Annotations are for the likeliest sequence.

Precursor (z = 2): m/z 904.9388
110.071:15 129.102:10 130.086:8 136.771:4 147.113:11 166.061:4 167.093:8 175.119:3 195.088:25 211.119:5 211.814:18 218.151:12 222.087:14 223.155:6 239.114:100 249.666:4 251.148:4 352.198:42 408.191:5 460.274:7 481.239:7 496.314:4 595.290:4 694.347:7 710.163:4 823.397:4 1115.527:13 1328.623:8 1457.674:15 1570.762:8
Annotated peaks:
110.071: H immonium
129.102: y1-H2O
130.086: y1-NH3
147.113: y1
211.119: a2
218.151: y2
223.155: internal HI-CO
239.114: b2
251.148: internal HI
352.198: b3
460.274: y4
481.239: b4
595.290: b5
694.347: b6
1115.527: y9
1328.623: y11
1457.674: y12
1570.762: y13
Putative peptide: THIENVYEFTDELAK (confidence 0.99)
Modifications: none
Monoisotopic mass: 1807.8628 Da
Explained intensity: 75%
From protein: Protein hit (hit, O07513)
Position in protein: 48-62
Protein's organism: Bacillus subtilis
Residues the ladder does not order: T1-H2, Y7-D11, E12-L13

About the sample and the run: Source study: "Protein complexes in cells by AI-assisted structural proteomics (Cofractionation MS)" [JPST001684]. This sample is of Bacillus subtilis subsp. subtilis str. 168 origin. Digestion: trypsin. Instrument used: Q Exactive.